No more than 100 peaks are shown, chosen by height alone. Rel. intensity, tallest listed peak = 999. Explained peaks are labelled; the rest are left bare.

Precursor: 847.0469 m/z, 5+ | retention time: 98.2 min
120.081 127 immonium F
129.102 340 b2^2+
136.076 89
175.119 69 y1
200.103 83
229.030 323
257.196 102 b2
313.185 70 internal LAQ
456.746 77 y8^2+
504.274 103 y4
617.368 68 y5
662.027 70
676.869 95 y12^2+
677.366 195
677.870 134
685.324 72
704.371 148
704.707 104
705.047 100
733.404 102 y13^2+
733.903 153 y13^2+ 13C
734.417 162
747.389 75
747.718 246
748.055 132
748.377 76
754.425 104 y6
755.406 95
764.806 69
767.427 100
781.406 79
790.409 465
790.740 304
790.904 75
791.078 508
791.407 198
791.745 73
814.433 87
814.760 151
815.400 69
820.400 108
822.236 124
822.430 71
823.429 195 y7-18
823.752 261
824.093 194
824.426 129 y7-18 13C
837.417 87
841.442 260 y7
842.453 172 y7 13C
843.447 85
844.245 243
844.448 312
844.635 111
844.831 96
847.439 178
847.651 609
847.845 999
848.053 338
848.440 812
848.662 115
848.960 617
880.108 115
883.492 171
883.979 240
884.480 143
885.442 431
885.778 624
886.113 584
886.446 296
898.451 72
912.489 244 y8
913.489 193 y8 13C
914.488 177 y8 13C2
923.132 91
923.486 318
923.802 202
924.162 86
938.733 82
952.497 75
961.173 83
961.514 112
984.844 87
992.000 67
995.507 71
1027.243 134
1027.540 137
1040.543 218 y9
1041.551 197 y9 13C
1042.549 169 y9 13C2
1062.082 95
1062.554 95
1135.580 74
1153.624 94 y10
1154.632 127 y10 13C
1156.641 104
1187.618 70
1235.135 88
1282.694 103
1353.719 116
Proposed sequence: KKVQSLQDEVAFLRSNHEEEVADLLAQIQASHITVER
Estimated confidence: strong, 90%
Mods: none
Formula: C183H300N54O61
Monoisotopic mass: 4230.2033 Da
Precursor error: -1.2 ppm
Matched intensity: 20%
Backbone bonds with an ion: 11 of 36
From protein: Neurofilament medium polypeptide (NEFM, P07197)
Taxon: Homo sapiens
Precursor neutral mass: 4230.198 Da

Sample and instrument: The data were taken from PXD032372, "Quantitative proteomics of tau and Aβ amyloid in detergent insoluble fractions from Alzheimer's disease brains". The sample is from Homo sapiens. Experimental condition: material: frontal cortex; clinical group: Alzheimer's disease. The peptides come from proteins digested with Lys-N. MS2 spectra: HCD, acquired on Orbitrap Eclipse.